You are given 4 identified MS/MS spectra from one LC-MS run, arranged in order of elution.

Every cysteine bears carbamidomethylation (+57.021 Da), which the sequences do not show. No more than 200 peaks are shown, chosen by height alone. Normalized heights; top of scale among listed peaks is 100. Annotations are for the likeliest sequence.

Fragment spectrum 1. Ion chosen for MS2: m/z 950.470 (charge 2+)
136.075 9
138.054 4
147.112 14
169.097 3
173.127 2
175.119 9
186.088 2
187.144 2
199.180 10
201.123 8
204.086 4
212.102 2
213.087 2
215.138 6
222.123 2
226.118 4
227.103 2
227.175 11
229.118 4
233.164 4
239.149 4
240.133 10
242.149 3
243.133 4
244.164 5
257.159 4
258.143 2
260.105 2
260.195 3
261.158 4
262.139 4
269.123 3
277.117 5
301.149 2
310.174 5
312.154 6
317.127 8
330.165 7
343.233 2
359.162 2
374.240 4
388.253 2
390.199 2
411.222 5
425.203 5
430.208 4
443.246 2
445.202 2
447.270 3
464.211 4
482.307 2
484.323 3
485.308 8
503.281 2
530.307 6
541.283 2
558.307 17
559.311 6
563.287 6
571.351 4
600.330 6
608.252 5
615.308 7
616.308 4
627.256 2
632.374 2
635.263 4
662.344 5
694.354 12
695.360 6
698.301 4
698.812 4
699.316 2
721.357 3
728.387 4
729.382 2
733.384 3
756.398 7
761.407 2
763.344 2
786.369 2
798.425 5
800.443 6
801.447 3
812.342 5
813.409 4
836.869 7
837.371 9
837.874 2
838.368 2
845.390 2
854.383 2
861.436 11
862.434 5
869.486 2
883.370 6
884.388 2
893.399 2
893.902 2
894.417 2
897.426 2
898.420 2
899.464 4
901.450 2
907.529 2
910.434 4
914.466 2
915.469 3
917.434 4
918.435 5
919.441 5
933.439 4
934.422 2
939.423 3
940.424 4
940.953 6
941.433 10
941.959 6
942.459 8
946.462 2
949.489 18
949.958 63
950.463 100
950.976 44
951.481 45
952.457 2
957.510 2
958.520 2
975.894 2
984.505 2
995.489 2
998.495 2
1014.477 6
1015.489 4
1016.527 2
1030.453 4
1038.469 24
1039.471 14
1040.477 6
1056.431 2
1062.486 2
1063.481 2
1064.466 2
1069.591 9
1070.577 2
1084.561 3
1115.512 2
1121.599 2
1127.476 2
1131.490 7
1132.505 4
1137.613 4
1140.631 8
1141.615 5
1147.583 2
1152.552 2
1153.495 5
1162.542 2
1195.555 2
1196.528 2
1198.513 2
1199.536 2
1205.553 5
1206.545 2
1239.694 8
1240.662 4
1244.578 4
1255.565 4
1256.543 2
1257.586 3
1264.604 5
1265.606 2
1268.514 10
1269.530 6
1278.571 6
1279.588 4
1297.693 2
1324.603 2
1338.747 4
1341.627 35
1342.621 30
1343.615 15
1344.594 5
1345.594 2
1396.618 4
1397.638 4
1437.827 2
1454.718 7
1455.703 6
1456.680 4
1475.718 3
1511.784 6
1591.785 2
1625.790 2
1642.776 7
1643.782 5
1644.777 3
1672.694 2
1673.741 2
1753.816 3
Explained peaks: Imm-Y 136.08; y1 147.11; b2-H2O 239.15; b2-NH3 240.13; b2 257.16; y2 262.14; int. QGM 317.13; y3 425.20; a5 530.31; b5-NH3 541.28; b5 558.31; b5 isotope 559.31; y5 627.26; y6 698.30; y7 812.34; b8 869.49; y8 883.37; precursor-H2O++ 940.95; y9 1030.45; b10-H2O 1069.59; b10-NH3 1070.58; y10 1131.49; y11 1244.58; y12-NH3 1324.60; y12 1341.63; y12 isotope 1342.62; y12 2nd isotope 1343.62; y13 1454.72; y15 1642.78; y15 isotope 1643.78; y15 2nd isotope 1644.78; y16-NH3 1753.82
Ranking:
#1 KQGMLPLTFANASDYDK with an M+1 precursor (high, 99%)
Cleavages seen: 13 of 16
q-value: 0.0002
Organism: Nasonia vitripennis
Observed mass: 1898.925 Da (M+1 peak)

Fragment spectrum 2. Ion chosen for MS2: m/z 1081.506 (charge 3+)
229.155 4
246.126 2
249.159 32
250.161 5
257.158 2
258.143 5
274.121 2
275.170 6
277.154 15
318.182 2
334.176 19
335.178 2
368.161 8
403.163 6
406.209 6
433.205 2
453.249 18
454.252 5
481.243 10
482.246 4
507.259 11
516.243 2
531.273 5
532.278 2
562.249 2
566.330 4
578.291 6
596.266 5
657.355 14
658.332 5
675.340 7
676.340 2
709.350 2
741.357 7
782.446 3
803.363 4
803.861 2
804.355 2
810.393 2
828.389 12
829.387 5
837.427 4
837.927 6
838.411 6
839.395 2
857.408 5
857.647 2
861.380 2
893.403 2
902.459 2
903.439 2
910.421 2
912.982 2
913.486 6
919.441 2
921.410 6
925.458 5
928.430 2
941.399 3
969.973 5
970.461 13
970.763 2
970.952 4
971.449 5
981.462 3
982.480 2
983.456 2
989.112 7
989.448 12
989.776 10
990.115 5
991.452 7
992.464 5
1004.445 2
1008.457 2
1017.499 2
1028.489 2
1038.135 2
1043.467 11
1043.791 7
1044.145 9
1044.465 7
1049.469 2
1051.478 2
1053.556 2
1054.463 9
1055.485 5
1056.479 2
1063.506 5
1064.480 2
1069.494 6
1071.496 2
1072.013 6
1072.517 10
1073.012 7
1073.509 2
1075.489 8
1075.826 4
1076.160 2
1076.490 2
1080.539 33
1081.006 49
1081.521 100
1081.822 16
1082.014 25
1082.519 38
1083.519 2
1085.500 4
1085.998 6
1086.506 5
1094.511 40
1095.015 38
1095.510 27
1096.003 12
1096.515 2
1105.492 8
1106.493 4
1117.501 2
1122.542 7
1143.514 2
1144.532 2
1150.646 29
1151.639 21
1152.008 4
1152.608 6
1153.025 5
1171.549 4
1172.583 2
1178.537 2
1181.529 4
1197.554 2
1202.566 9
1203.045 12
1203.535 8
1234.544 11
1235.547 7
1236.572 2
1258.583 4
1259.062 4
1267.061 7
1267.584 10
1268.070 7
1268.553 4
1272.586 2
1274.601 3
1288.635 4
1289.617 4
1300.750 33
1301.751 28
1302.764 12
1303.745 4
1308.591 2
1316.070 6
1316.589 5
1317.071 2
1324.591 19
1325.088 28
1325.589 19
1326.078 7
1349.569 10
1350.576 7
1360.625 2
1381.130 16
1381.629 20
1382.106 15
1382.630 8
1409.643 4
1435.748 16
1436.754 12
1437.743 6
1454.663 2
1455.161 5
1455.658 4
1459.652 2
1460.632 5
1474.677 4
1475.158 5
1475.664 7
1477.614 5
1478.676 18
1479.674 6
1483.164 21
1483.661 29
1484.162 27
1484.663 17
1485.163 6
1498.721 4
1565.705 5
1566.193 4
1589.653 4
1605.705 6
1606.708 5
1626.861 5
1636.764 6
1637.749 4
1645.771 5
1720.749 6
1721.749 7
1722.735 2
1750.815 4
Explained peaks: a2 249.16; a2 isotope 250.16; y2-H2O 257.16; y2-NH3 258.14; y2 275.17; b2 277.15; int. GFL 318.18; b3 334.18; b3 isotope 335.18; int. YGF 368.16; y3 406.21; int. GFLD 433.21; a4 453.25; a4 isotope 454.25; b4 481.24; b4 isotope 482.25; y4 507.26; y5 578.29; b6 709.35; y6 741.36; y13++ 803.36; y13++ isotope 803.86; y13++ 2nd isotope 804.36; y7-H2O 810.39; y7 828.39; y7 isotope 829.39; b7 838.41; y16++ 981.46; y25+++ 989.11; y25+++ isotope 989.45; y25+++ 2nd isotope 989.78; y25+++ 3rd isotope 990.12; y8 991.45; y8 isotope 992.46; y26+++ 1043.47; b9 1054.46; precursor-NH3+++ 1075.49; precursor-NH3+++ isotope 1075.83; precursor-NH3+++ 2nd isotope 1076.16; precursor-NH3+++ 3rd isotope 1076.49; y18-H2O++ 1085.50; y18-NH3++ 1086.00; y18-NH3++ isotope 1086.51; y18++ 1094.51; y18++ isotope 1095.02; y18++ 2nd isotope 1095.51; y18++ 3rd isotope 1096.00; y9 1105.49; y9 isotope 1106.49; b19-NH3++ 1117.50; y19-NH3++ 1143.51; y19++ 1152.01; y20++ 1202.57; y10 1234.54; y10 isotope 1235.55; y21-NH3++ 1258.58; y21++ 1267.06; y22-NH3++ 1316.07; y22++ 1324.59; y22++ isotope 1325.09; y22++ 2nd isotope 1325.59; y11 1349.57; y11 isotope 1350.58; y23++ 1381.13; y23++ isotope 1381.63; b24-H2O++ 1409.64; y24++ 1454.66; y24++ isotope 1455.16; y24++ 2nd isotope 1455.66; y25-NH3++ 1474.68; b25-H2O++ 1475.16; b25-H2O++ isotope 1475.66; y12 1477.61; y25++ 1483.16; y25++ isotope 1483.66; y25++ 2nd isotope 1484.16; y25++ 3rd isotope 1484.66; y13 1605.71; y13 isotope 1606.71; b14 1636.76; y14 1720.75; y14 isotope 1721.75
Ranking:
#1 IYGFLDETDPEKIDKQDENYSYATMQK with an M+1 precursor (high, 99%)
Cleavages seen: 23 of 26
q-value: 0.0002
Organism: Nasonia vitripennis
Observed mass: 3241.496 Da (M+1 peak)

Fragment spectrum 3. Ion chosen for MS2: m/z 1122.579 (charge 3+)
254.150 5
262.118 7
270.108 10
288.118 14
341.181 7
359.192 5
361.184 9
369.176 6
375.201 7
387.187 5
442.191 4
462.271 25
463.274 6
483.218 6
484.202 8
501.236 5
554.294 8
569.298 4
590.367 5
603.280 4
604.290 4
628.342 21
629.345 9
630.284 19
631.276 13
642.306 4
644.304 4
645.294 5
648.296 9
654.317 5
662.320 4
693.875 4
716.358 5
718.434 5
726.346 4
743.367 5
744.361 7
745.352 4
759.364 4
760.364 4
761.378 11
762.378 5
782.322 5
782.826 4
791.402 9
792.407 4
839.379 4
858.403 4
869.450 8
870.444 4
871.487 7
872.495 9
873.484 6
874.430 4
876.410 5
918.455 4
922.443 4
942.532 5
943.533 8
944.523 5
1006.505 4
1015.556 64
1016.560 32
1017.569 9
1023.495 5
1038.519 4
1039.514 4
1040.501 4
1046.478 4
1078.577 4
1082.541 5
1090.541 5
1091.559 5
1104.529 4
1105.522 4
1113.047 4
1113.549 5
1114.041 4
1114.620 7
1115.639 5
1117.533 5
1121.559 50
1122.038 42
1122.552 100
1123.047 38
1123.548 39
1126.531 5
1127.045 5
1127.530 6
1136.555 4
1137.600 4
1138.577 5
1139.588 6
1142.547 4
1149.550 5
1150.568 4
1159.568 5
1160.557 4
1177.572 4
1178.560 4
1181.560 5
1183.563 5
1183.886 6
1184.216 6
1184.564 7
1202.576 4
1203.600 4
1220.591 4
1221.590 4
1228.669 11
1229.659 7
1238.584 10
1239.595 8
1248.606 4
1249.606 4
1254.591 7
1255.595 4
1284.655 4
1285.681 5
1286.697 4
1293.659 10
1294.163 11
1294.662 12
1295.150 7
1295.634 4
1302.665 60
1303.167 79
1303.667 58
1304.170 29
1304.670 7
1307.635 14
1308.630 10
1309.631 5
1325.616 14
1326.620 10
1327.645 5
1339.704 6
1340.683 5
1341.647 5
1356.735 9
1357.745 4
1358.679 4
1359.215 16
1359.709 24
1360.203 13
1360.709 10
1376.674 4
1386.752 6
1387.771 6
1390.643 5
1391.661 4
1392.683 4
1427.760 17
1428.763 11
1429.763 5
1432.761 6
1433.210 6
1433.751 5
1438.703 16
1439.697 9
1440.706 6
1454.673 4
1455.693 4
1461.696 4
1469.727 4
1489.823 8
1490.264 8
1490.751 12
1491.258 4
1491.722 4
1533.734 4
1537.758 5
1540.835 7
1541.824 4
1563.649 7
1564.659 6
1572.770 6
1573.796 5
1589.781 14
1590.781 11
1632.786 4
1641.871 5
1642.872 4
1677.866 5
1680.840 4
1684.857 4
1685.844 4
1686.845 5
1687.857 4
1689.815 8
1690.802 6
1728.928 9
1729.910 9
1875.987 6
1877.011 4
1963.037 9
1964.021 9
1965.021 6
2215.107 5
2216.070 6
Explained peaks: int. NF 262.12; b3-H2O 270.11; b3 288.12; a4 359.19; int. VNF 361.18; b4-H2O 369.18; int. NFL 375.20; b4 387.19; int. PTEN 442.19; y4 462.27; y4 isotope 463.27; b5-H2O 483.22; b5-NH3 484.20; b5 501.24; int. PAEQK 554.29; y5 590.37; b6-H2O 630.28; b6-NH3 631.28; int. PTENSL 642.31; b6 648.30; y6 718.43; b7-H2O 743.37; b7-NH3 744.36; b7 761.38; b7 isotope 762.38; y9 1015.56; y9 isotope 1016.56; y9 2nd isotope 1017.57; y10 1114.62; b11 1202.58; y22++ 1203.60; y11 1228.67; y24-H2O++ 1293.66; y24-H2O++ isotope 1294.16; y24-H2O++ 2nd isotope 1294.66; y24++ 1302.67; y24++ isotope 1303.17; y24++ 2nd isotope 1303.67; y24++ 3rd isotope 1304.17; y12-NH3 1339.70; y12 1356.74; y12 isotope 1357.75; y25++ 1359.22; y25++ isotope 1359.71; y25++ 2nd isotope 1360.20; y25++ 3rd isotope 1360.71; y13 1427.76; y13 isotope 1428.76; y13 2nd isotope 1429.76; y26++ 1432.76; b28-H2O++ 1491.72; y14 1540.84; y15 1641.87; y15 isotope 1642.87; y16 1728.93; y17 1875.99; y18 1963.04
Ranking:
#1 ESAVNFLPTENSLSFSTLAQNVPAEQKPAFK with an M+1 precursor (high, 99%)
Cleavages seen: 20 of 30
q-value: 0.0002
Organism: Nasonia vitripennis
Observed mass: 3364.715 Da (M+1 peak)

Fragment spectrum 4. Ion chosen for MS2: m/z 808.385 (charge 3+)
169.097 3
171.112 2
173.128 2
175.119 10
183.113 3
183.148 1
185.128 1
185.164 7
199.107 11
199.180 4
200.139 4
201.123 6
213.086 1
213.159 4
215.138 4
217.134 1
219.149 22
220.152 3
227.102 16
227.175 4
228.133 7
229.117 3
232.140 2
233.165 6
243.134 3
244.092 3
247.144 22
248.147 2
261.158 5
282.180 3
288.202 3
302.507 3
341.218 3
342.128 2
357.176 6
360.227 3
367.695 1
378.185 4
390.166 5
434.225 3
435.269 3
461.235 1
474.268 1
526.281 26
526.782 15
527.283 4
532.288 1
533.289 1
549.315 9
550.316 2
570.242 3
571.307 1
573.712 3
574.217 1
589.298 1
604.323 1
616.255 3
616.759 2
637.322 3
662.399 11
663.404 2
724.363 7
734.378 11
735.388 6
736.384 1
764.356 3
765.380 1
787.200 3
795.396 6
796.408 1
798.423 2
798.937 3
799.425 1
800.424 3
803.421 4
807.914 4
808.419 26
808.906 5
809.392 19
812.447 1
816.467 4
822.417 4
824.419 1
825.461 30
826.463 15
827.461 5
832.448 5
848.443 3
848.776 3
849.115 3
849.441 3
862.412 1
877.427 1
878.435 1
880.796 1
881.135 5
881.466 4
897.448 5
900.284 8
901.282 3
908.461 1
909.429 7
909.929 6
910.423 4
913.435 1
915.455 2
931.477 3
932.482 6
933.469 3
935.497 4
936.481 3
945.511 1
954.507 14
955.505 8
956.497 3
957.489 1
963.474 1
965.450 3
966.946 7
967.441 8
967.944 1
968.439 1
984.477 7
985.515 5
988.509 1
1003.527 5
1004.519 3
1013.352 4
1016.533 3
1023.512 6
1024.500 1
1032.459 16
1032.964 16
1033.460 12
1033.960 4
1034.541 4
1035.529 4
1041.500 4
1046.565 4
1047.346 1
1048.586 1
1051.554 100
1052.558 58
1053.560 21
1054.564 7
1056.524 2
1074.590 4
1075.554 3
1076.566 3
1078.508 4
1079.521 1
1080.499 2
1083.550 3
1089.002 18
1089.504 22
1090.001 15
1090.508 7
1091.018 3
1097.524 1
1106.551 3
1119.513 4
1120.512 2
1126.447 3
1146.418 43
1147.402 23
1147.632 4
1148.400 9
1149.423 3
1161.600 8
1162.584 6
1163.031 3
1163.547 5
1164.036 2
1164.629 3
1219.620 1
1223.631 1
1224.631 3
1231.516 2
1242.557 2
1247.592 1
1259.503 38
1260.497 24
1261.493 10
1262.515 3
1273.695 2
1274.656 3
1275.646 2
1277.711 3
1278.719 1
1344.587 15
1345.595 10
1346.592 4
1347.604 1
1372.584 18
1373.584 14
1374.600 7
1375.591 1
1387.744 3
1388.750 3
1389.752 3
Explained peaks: y1 175.12; int. PE-CO 199.11; int. LI-CO 199.18; int. LN-CO 200.14; int. DL-CO 201.12; a2 219.15; a2 isotope 220.15; int. PE 227.10; int. LI 227.18; int. LN 228.13; int. DL 229.12; int. FI-CO 233.17; b2 247.14; b2 isotope 248.15; int. FI 261.16; y2 288.20; b3 360.23; int. PEY 390.17; y3 435.27; y8++ 526.28; y8++ isotope 526.78; y8++ 2nd isotope 527.28; y4-NH3 532.29; y4 549.32; y4 isotope 550.32; y5 662.40; y5 isotope 663.40; int. PEYLNF 764.36; y6 825.46; y6 isotope 826.46; y6 2nd isotope 827.46; y14++ 909.43; y14++ isotope 909.93; y14++ 2nd isotope 910.42; y7-H2O 936.48; y7 954.51; y7 isotope 955.51; y15++ 966.95; y15++ isotope 967.44; y15++ 2nd isotope 967.94; y15++ 3rd isotope 968.44; y16++ 1032.46; y16++ isotope 1032.96; y16++ 2nd isotope 1033.46; y16++ 3rd isotope 1033.96; y8 1051.55; y8 isotope 1052.56; y8 2nd isotope 1053.56; y8 3rd isotope 1054.56; y17-NH3++ 1080.50; y17++ 1089.00; y17++ isotope 1089.50; y17++ 2nd isotope 1090.00; y17++ 3rd isotope 1090.51; b9 1146.42; y9 1164.63; b10 1259.50; b10 isotope 1260.50; b10 2nd isotope 1261.49; y10 1277.71; y10 isotope 1278.72; a11 1344.59; a11 isotope 1345.60; a11 2nd isotope 1346.59; a11 3rd isotope 1347.60; b11 1372.58; b11 isotope 1373.58
Ranking:
#1 VFIMDNCEDLIPEYLNFIR + a sodium ion in place of a proton (+21.982 Da) (site open) (fairly high, 90%)
Organism: Nasonia vitripennis
Observed mass: 2422.133 Da

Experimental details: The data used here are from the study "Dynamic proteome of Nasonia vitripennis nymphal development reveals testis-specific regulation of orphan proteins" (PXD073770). The material is from Nasonia vitripennis. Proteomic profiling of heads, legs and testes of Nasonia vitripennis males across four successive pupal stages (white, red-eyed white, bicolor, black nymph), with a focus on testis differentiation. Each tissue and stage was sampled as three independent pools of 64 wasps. The proteins were cleaved with trypsin. Spectra from Q Exactive HF.